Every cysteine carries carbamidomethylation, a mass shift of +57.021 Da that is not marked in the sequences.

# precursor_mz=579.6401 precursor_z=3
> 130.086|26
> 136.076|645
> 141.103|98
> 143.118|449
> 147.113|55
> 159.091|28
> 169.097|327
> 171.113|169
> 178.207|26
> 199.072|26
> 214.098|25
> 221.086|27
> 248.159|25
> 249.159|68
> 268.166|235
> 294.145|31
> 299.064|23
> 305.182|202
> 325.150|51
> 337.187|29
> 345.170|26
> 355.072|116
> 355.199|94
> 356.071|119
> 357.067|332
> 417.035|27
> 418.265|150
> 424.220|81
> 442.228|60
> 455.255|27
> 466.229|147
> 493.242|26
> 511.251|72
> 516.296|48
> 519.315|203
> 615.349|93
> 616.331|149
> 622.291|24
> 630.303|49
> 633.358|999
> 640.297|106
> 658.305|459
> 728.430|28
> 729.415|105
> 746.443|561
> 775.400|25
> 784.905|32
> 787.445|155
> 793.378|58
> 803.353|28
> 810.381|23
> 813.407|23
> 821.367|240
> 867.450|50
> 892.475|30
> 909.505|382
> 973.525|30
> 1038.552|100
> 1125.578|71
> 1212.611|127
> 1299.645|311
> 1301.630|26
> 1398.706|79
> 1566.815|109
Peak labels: y1 = 147.113, y2 = 248.159, y3 = 305.182, y4 = 418.265, y5 = 519.315, y6 = 633.358, y7 = 746.443, y8 = 909.505, y8^2+ = 455.255, y9 = 1038.552, y10 = 1125.578, y11 = 1212.611, y12 = 1299.645, y13 = 1398.706, y15 = 1566.815, b2 = 171.113, b3 = 268.166, y1-NH3 = 130.086, y6-H2O = 615.349, y6-NH3 = 616.331, y7-H2O = 728.430, y7-NH3 = 729.415, y8-NH3 = 892.475, y15-NH3^2+ = 775.400, b13-H2O = 1301.630, a2 = 143.118, int PA-CO = 141.103, int PA = 169.097, int PAVS = 355.199, int PAVSS = 442.228, Imm-Y = 136.076
ID: AVPAVSSSEYLNTLGTK
How sure: 0.99
Mass error: -0.4 ppm; Bonds covered: 15 of 16; Protein match: protein O-GlcNAcase (LOC113507217, A0A7E5WZK6); Species: Trichoplusia ni; Neutral mass: 1735.898 Da

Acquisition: Organisms in this study: Spodoptera frugiperda and Trichoplusia ni. Sample conditions: strain: High Five; material: cells; extract: tryptic peptides, high pH reversed-phase prefractionated; method: MaxQuant Andromeda peak list, HCD FTMS. Proteolytic enzyme: trypsin. Fragment m/z values are singly charged equivalents where a charge could be assigned, and as recorded otherwise.